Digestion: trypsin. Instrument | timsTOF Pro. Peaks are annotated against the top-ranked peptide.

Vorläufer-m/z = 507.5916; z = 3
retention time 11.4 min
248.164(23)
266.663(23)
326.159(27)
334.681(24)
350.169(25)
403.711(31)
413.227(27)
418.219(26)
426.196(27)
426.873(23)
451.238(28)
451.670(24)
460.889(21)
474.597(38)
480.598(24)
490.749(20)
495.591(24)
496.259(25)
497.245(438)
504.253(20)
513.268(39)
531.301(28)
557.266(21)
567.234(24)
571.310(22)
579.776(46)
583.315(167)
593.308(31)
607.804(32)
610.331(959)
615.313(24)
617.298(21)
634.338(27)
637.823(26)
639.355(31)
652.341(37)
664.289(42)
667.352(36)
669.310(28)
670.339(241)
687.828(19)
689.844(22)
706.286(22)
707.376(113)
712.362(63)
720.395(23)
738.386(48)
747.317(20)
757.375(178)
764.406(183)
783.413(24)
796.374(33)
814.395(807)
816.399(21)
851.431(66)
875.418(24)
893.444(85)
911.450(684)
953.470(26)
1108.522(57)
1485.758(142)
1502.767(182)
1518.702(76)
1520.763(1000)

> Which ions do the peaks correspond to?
{"y2": 248.164, "internal TFT": 350.169, "b5": 497.245, "b11-H2O++": 504.253, "y5": 583.315, "b6-NH3": 593.308, "b6": 610.331, "y6-H2O": 652.341, "y6": 670.339, "b14++": 687.828, "b7": 707.376, "y14++": 712.362, "y7": 757.375, "b8": 764.406, "y8-H2O": 796.374, "y8": 814.395, "b9": 851.431, "y9-H2O": 893.444, "y9": 911.450, "b12-H2O": 1108.522, "precursor": 1520.763}

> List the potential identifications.
PGRADLPGSSSTFTK
Certainty: 99%

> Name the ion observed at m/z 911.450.
m/z 911.450: y9, the last 9 residues (PGSSSTFTK), charge 1+.